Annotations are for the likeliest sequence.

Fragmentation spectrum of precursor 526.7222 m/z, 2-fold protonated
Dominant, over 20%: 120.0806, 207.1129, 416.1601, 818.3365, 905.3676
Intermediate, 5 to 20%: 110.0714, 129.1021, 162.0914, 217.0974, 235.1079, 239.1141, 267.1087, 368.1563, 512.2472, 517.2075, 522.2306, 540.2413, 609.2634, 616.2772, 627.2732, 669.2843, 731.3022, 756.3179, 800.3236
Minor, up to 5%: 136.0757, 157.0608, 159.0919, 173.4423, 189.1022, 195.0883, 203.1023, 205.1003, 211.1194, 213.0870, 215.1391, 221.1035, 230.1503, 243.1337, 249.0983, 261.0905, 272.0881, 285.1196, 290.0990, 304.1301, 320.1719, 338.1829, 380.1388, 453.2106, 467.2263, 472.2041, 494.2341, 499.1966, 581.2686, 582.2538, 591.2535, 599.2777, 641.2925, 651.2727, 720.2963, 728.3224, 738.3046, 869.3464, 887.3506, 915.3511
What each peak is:
416.1601 y3 +HEM
517.2075 y4 +T
616.2772 y5 +V
731.3022 y6 +D
818.3365 y7 +S
905.3676 y8 +S
235.1079 b2 +FS
261.0905 y2-H2O
499.1966 y4-H2O
800.3236 y7-H2O
887.3506 y8-H2O
217.0974 b2-H2O
304.1301 b3-H2O
207.1129 a2
211.1194 TH-CO internal
221.1035 TH-H2O internal
239.1141 TH internal
249.0983 HE-H2O internal
267.1087 HE internal
272.0881 SSD-H2O internal
290.0990 SSD internal
320.1719 VTH-H2O internal
338.1829 VTH internal
368.1563 THE internal
453.2106 DVTH internal
467.2263 VTHE internal
110.0714 immonium H
120.0806 immonium F
Match: FSSDVTHEM [high, 99%]
Chemical formula: C44H65N11O17S; Calculated monoisotopic mass: 1051.4281 Da; Share of listed intensity explained: 71%; Bonds covered: 6 of 8; Protein: Inositol-pentakisphosphate 2-kinase (IPPK, Q9H8X2); Precursor neutral mass: 1051.430 Da

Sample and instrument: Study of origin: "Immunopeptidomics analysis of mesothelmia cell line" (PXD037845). Sample: Homo sapiens. Keep in mind that nobody digested this sample with a protease before measuring it. Acquired on Orbitrap Fusion.